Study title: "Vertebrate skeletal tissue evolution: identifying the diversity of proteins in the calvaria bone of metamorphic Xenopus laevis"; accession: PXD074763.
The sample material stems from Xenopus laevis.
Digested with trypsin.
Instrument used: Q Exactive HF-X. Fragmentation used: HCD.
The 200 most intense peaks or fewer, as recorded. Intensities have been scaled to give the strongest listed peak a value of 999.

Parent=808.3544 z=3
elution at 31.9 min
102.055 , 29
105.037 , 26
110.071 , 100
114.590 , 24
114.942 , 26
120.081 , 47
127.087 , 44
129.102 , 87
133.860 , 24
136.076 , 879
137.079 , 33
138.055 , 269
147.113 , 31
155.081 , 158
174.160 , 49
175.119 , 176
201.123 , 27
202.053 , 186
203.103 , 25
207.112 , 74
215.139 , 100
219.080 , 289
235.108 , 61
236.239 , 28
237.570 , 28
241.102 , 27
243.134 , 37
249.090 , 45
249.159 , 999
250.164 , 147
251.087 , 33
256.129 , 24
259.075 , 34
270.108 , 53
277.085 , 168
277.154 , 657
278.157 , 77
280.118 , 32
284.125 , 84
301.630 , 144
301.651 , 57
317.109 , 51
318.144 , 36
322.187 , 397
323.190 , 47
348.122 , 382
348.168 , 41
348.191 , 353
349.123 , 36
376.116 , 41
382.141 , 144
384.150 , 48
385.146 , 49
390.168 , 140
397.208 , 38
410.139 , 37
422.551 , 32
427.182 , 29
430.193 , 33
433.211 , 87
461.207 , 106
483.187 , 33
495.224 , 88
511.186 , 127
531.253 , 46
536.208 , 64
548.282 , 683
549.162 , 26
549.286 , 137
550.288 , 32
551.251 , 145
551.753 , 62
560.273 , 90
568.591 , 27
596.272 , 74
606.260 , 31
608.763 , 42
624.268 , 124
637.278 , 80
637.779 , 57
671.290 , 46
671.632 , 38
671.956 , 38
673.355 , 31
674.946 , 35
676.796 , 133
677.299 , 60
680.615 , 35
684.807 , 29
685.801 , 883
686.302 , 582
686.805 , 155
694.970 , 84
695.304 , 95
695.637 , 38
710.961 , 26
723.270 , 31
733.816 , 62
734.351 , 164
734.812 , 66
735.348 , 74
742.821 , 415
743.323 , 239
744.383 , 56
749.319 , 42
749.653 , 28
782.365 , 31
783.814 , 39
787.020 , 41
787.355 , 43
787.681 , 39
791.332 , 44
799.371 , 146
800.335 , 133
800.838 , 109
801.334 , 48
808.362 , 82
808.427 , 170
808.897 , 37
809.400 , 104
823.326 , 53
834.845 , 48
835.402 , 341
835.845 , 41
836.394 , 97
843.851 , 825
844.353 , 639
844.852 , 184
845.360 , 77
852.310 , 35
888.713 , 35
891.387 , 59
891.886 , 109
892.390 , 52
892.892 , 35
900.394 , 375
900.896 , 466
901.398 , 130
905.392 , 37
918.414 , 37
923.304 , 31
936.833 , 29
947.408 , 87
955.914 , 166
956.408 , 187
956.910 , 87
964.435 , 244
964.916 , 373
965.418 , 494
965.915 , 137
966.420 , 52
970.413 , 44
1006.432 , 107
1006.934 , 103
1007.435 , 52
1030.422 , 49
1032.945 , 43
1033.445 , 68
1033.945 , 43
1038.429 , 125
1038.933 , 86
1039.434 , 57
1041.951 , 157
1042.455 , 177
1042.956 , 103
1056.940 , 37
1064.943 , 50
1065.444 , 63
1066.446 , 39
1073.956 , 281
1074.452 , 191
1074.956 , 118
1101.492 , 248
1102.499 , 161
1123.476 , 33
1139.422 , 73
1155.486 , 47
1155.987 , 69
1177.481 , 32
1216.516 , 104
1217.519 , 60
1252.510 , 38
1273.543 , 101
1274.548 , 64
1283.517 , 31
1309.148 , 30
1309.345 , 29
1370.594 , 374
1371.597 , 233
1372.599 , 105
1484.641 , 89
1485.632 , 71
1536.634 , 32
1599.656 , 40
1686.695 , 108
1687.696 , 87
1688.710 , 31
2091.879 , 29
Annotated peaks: a2+ (249.159); y12++ (685.801); imm Y (136.076); y15++ (843.851); y4+ (548.282); b2+ (277.154); y15++ isotope (844.353); y12++ isotope (686.302); y17++ isotope (965.418); y16++ isotope (900.896); y13++ (742.821); y2+ (322.187); internal AM[Oxidation]E (348.122); y16++ (900.394); y12+ (1370.594); y17++ (964.916); b3+ (348.191); internal AM[Oxidation] (219.080); y19++ (1073.956); y9+ (1101.492); y8+ (964.435); y13++ isotope (743.323); y12+ isotope (1371.597); y19++ isotope (1074.452); y17-H2O++ isotope (956.408); y15++ 2nd isotope (844.852); y19-CH4SO++ isotope (1042.455); y1+ (175.119); internal M[Oxidation]E (277.085); y17-H2O++ (955.914); y6+ (734.351); y9+ isotope (1102.499); internal PG (155.081); y19-CH4SO++ (1041.951); y12++ 2nd isotope (686.805); a2+ isotope (250.164); y9++ (551.251); internal YAM[Oxidation] (382.141); internal M[Oxidation]EI (390.168); y4+ isotope (549.286); y17++ 2nd isotope (965.915); y14++ (800.335); y12-H2O++ (676.796); y16++ 2nd isotope (901.398); internal YAM[Oxidation]E (511.186); y18++ (1038.429); b5+ (624.268); y19++ 2nd isotope (1074.956); y14++ isotope (800.838); y16-NH3++ (891.886); y15+ (1686.695); y18-CH4SO++ (1006.432); internal AM[Oxidation]EI (461.207); y12+ 2nd isotope (1372.599); y10+ (1216.516); y18-CH4SO++ isotope (1006.934); y19-CH4SO++ 2nd isotope (1042.956); y11+ (1273.543); imm H (110.071); internal EI-CO (215.139); b5-CH4SO+ (560.273); y13+ (1484.641); b4+ (495.224); y15+ isotope (1687.696); y17-H2O++ 2nd isotope (956.910); y8-NH3+ (947.408); y18++ isotope (1038.933); internal GEP (284.125); y11++ (637.278); y15++ 3rd isotope (845.360); b2+ isotope (278.157); internal YA-CO (207.112); y6+ isotope (735.348); a5+ (596.272); y13+ isotope (1485.632); y20++ isotope (1155.987); internal PGDHE (536.208); y11+ isotope (1274.548); y19-H2O++ isotope (1065.444); y9++ isotope (551.753); y13-H2O++ (733.816); internal YA (235.108); y10+ isotope (1217.519); y12-H2O++ isotope (677.299); y16-H2O++ (891.387); y18++ 2nd isotope (1039.434); y11++ isotope (637.779); internal PGD (270.108); y18-CH4SO++ 2nd isotope (1007.435); y17++ 3rd isotope (966.420); y16-NH3++ isotope (892.390); internal SDN (317.109); y19-H2O++ (1064.943); internal DNPG (384.150); y15-H2O++ (834.845); y14++ 2nd isotope (801.334); imm F (120.081); y2+ isotope (323.190); y20++ (1155.486); y4-NH3+ (531.253); internal M[Oxidation]E-CO (249.090); internal PG-CO (127.087); y14-H2O++ (791.332); p-CH4SO+++ isotope (787.355); y10++ (608.763); p-CH4SO+++ (787.020); y14+ (1599.656); internal EI (243.134); internal AM[Oxidation]E isotope (349.123); y16-NH3++ 2nd isotope (892.892); internal M[Oxidation]E-H2O (259.075); internal ISDN (430.193); imm Y isotope (137.079); y20-CH4SO++ (1123.476); y4+ 2nd isotope (550.288); y15+ 2nd isotope (1688.710); b5-H2O+ (606.260); b6-CH4SO+ (673.355); imm E (102.055); internal IS (201.123)
Likeliest peptide: IYAM[Oxidation]EISDNPGDHETGEPEFR [99%]
Formula: C103H151N27O39S; Error: +1.3 ppm; Explained intensity: 82%; Backbone bonds with an ion: 17 of 20